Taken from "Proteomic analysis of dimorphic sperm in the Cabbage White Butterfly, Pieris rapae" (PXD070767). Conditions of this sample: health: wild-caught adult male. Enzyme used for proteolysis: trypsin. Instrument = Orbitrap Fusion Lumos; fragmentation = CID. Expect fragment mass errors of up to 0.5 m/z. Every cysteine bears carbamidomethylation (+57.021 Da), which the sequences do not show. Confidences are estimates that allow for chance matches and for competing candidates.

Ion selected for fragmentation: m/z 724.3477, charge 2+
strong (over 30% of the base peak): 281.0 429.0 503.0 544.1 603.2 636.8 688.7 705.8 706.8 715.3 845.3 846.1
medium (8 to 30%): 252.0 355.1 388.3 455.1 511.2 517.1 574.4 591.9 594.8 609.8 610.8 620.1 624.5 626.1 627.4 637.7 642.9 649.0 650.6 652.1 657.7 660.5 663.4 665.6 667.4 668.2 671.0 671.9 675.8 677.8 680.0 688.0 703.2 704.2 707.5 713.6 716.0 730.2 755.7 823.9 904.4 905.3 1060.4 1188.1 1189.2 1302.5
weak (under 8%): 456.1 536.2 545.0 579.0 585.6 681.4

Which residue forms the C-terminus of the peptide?
Lysine [K].

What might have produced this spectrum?
RASNDWDSQQLK (almost certain, 99%)

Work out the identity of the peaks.
603.2 [y5]; 904.4 [y7 +WD]; 610.8 [y10++ +SND]; 429.0 [b4]; 544.1 [b5 +D]; 730.2 [b6 +W]; 845.3 [b7 +D]; 1060.4 [b9 +SQ]; 594.8 [b10++ +Q]; 585.6 [b10-H2O++]; 715.3 [precursor-H2O++]; 545.0 [b5 isotope]; 905.3 [y7 isotope]

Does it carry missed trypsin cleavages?
1 skipped, after R1.

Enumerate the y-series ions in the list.
y5, y7 and y10.

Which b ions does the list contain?
b4, b5, b6, b7, b9 and b10.